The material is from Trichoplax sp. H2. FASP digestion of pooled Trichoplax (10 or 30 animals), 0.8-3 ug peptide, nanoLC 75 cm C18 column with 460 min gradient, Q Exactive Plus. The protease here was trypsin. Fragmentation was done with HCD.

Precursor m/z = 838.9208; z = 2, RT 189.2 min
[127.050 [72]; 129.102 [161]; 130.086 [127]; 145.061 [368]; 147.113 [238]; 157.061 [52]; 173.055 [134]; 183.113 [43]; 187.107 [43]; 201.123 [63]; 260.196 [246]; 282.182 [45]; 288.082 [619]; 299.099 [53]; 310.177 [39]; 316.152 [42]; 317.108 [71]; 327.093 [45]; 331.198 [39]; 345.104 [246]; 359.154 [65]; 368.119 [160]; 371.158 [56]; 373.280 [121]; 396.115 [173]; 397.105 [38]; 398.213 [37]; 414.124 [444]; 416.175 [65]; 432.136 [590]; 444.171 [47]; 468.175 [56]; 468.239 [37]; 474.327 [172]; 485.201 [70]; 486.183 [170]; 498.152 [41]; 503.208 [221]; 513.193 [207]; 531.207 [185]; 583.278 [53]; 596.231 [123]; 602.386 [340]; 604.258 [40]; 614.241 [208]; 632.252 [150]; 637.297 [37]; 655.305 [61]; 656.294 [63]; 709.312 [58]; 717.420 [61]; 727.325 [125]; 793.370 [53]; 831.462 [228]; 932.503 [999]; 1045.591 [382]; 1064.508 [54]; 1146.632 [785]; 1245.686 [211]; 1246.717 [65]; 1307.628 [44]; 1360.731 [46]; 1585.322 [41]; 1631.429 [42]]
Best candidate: SGN(deam)GDVTITNDGATILK (prob. 0.98)
Calculated mass: 1675.8265 Da | Error: +0.4 ppm | Intensity explained: 78% | Backbone bonds with an ion: 13 of 16
Fragment assignments: {"b(2)-H2O": 127.05, "y(1)-H2O": 129.10, "y(1)-NH3": 130.09, "b(2)": 145.06, "y(1)": 147.11, "internal GN(deam)": 173.06, "internal VT-H2O": 183.11, "internal VT": 201.12, "y(2)": 260.20, "internal N(deam)GD": 288.08, "b(4)-H2O": 299.10, "internal DVT": 316.15, "b(4)": 317.11, "internal GN(deam)GD": 345.10, "y(3)": 373.28, "b(5)-H2O": 414.12, "b(5)": 432.14, "y(4)": 474.33, "a(6)": 503.21, "b(6)-H2O": 513.19, "b(6)": 531.21, "y(6)": 602.39, "a(7)": 604.26, "b(7)-H2O": 614.24, "b(7)": 632.25, "y(7)": 717.42, "b(8)-H2O": 727.33, "y(8)": 831.46, "y(9)": 932.50, "y(10)": 1045.59, "y(11)": 1146.63, "y(13)": 1360.73}